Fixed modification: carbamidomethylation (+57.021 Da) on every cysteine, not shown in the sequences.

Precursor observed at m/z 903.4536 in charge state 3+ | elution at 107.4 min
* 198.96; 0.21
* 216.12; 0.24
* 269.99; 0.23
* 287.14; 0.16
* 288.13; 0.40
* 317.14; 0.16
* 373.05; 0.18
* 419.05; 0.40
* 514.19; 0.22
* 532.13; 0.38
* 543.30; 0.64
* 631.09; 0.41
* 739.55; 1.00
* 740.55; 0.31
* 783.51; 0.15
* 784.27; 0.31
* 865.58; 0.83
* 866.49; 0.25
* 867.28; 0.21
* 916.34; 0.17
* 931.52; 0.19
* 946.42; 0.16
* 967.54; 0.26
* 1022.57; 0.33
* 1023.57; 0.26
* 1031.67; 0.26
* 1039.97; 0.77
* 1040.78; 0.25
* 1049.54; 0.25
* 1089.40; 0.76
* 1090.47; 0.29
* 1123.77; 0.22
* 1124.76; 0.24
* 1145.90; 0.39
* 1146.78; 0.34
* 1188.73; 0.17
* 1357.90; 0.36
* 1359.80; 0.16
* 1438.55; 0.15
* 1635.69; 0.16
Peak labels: 317.14 -> y3 +VAK; 543.30 -> y5 +PE; 739.55 -> y7 +PV; 967.54 -> y9 +ID; 1123.77 -> y11 +GV; 631.09 -> y12²⁺ +H; 1357.90 -> y13 +P; 865.58 -> y16²⁺ +PQF; 916.34 -> y17²⁺ +T; 1039.97 -> y19²⁺ +CS; 1089.40 -> y20²⁺ +V; 1145.90 -> y21²⁺ +L; 288.13 -> b3 +N[Deamidated]TA; 419.05 -> b4 +M; 532.13 -> b5 +L; 1049.54 -> y10-NH3; 198.96 -> b2-H2O; 269.99 -> b3-H2O; 514.19 -> b5-H2O; 784.27 -> b14-H2O²⁺; 740.55 -> y7 M+1
Rank 1: N[Deamidated]TAMLVCSTPQFPHGVIDPVPEVAK (0.85)
Mods: deamidation on N1; Molecular formula: C120H190N30O37S2; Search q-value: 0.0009; Protein: Sphingosine-1-phosphate lyase 1 (SGPL1, O95470); Location: 279-303; Stretches of unproven order: N1-A3, C7-S8, P10-F12, G15-V16, I17-D18, P19-V20, P21-E22, V23-K25

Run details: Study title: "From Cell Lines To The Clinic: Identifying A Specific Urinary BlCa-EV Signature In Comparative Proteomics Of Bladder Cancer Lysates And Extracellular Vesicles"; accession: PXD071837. The sample was taken from Homo sapiens. The peptides come from proteins digested with trypsin. Acquisition details: instrument Orbitrap Eclipse, fragmentation HCD. Fragment m/z values are accurate only to about 0.5.